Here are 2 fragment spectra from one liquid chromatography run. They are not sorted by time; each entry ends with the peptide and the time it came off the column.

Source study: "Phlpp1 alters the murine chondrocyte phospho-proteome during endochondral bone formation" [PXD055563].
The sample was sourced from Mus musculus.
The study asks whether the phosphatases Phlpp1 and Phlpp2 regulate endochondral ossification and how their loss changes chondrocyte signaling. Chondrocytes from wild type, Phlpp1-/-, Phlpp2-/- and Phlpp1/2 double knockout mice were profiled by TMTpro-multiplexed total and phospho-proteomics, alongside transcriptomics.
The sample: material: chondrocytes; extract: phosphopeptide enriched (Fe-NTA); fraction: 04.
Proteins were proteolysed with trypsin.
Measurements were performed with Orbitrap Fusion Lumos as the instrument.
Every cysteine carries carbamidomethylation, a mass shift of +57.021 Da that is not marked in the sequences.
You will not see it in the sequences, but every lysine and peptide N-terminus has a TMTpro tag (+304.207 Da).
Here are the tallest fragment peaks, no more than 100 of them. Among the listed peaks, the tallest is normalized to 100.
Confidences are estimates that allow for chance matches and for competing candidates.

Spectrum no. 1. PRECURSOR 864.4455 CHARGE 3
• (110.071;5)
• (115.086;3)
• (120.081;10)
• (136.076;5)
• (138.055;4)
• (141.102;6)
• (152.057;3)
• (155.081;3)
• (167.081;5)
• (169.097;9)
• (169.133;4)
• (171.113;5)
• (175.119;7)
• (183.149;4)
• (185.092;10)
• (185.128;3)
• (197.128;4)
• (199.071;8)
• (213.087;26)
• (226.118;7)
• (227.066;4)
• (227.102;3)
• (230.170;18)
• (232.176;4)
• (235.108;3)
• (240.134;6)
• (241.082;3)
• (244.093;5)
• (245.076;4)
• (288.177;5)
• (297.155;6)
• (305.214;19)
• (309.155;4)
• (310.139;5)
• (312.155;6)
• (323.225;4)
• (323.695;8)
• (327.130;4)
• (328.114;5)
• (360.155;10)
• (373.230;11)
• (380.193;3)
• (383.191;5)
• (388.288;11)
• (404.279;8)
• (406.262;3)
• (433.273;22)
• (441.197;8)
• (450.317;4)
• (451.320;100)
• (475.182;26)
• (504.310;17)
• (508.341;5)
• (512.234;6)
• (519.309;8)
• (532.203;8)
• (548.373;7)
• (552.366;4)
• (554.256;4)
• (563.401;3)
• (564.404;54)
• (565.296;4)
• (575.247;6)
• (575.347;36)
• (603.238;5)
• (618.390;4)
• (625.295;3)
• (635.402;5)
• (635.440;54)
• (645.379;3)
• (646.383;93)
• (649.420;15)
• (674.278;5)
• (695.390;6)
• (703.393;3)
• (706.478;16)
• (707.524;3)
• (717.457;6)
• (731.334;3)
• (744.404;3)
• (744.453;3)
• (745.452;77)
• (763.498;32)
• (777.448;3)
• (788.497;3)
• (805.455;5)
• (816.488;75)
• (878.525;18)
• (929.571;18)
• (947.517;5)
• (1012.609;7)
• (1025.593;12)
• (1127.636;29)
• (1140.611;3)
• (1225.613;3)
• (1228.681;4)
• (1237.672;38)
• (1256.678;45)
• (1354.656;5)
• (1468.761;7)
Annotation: {"immonium F": 120.081, "internal AV": 171.113, "internal PD-28": 185.092, "internal AL": 185.128, "internal PD": 213.087, "internal DE-18": 227.066, "internal EP": 227.102, "internal DGA": 244.093, "internal DE": 245.076, "intact tag": 305.214, "internal PDF": 360.155, "b(1)": 433.273, "y(1)": 451.320, "internal PDFD": 475.182, "b(2)": 504.310, "internal PDFDG": 532.203, "y(2)": 564.404, "b(3)": 575.347, "internal PDFDGA": 603.238, "a(4)": 618.390, "y(3)": 635.440, "b(4)": 646.383, "y(4)": 706.478, "a(5)": 717.457, "b(5)": 745.452, "y(5)": 763.498, "a(6)": 788.497, "b(6)": 816.488, "y(6)": 878.525, "b(7)": 929.571, "b(8)-98": 1012.609, "y(7)": 1025.593, "b(9)-98": 1127.636, "y(8)": 1140.611, "b(9)": 1225.613, "y(9)": 1237.672, "b(10)-98": 1256.678, "b(10)": 1354.656, "b(12)-98": 1468.761}
Candidate sequences:
- QAAAVALT[+79.9663]DEPDFDGAALK (0.99)
RT (min): 99.5

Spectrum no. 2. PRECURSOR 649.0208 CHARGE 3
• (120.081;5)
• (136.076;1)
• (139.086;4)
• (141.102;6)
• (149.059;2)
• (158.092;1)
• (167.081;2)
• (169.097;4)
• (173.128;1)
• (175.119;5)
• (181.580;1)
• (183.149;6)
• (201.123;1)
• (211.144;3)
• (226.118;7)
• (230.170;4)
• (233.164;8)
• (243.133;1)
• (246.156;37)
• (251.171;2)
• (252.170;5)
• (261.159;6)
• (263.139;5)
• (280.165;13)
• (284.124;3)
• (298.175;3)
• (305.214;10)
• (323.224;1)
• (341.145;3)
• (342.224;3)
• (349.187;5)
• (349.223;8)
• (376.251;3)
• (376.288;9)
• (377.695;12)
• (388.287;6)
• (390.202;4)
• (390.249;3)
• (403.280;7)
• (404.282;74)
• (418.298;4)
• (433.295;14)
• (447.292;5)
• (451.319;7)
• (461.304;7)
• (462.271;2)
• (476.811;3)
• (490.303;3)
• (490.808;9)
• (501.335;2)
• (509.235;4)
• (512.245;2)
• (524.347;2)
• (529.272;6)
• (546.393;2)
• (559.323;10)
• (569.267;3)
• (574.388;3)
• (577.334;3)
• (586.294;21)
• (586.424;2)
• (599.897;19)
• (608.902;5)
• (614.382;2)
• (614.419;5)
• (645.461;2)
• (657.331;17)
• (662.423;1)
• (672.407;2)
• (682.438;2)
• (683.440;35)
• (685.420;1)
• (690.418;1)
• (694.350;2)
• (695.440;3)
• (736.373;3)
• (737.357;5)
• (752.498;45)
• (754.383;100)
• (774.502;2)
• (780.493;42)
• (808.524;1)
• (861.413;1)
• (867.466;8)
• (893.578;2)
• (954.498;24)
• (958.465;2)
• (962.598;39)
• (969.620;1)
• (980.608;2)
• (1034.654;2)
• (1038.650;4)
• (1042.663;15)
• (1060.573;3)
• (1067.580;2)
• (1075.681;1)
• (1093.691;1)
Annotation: {"internal PA-28": 141.102, "y(1)-17": 158.092, "internal PA": 169.097, "internal LS-28": 173.128, "y(1)": 175.119, "internal PL-28": 183.149, "internal LS": 201.123, "internal PL": 211.144, "internal PAG": 226.118, "y(2)": 246.156, "internal PLS-18": 280.165, "internal PAD": 284.124, "internal PLS": 298.175, "intact tag": 305.214, "internal GPAD": 341.145, "a(1)": 376.288, "y(8)^2": 377.695, "b(1)": 404.282, "b(2)": 501.335, "internal PAGPAD": 509.235, "y(5)-17": 512.245, "y(5)": 529.272, "y(6)-17": 569.267, "y(6)": 586.294, "a(3)": 586.424, "b(3)": 614.419, "y(7)": 657.331, "b(4)-98": 683.440, "y(8)-18": 736.373, "y(8)-17": 737.357, "y(8)": 754.383, "b(5)-98": 780.493, "y(9)": 867.466, "b(6)-98": 893.578, "y(10)": 954.498, "b(7)-98": 980.608, "b(7)-18": 1060.573, "y(11)": 1067.580, "b(8)-98": 1093.691}
Candidate sequences:
- VPLS[+79.9663]PLSLPAGPADAR (0.99)
RT (min): 106.6